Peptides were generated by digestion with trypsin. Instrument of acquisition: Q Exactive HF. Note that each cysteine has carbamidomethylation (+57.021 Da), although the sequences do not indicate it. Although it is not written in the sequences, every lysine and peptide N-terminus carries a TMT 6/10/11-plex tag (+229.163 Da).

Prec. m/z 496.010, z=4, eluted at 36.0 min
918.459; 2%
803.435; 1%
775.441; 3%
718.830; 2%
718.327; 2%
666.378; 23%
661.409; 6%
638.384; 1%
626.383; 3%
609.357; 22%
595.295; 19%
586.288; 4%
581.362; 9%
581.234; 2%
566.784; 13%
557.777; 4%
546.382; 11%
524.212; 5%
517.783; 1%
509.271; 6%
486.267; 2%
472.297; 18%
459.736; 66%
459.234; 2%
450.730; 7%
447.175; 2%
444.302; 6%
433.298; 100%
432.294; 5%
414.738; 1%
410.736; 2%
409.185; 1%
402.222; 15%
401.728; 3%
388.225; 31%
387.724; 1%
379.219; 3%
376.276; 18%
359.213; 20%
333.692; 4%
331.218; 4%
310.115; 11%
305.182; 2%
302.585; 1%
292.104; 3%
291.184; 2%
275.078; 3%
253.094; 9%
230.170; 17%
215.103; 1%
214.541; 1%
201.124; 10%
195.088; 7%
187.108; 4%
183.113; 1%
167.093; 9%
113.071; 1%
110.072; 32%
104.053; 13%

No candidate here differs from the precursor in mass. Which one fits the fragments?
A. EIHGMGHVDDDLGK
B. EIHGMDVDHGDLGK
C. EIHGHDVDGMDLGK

Answer C: EIHGHDVDGMDLGK. For the b and y ions, the match counts are 11 for A, 11 for B and 18 for C.

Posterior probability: 0.90
Fragment assignments: 104.053 (M immonium) | 110.072 (H immonium) | 167.093 (int(HG-CO)) | 187.108 (int(DV-CO)) | 195.088 (int(HG)) | 215.103 (int(DV)) | 230.170 (intact tag) | 253.094 (int(HD)) | 305.182 (b3^2) | 310.115 (int(GHD)) | 331.218 (a1) | 333.692 (b4^2) | 359.213 (b1) | 376.276 (y1) | 387.724 (y5-H2O^2) | 402.222 (b5^2) | 409.185 (int(GHDV)) | 433.298 (y2) | 444.302 (a2) | 447.175 (int(HGHD)) | 450.730 (b6-H2O^2) | 459.736 (b6^2) | 472.297 (b2) | 509.271 (b7^2) | 546.382 (y3) | 557.777 (b8-H2O^2) | 566.784 (b8^2) | 581.362 (a3) | 586.288 (b9-H2O^2) | 595.295 (b9^2) | 609.357 (b3) | 638.384 (a4) | 661.409 (y4) | 666.378 (b4) | 718.327 (b11^2) | 718.830 (b11^2 M+1) | 775.441 (a5) | 803.435 (b5) | 918.459 (b6)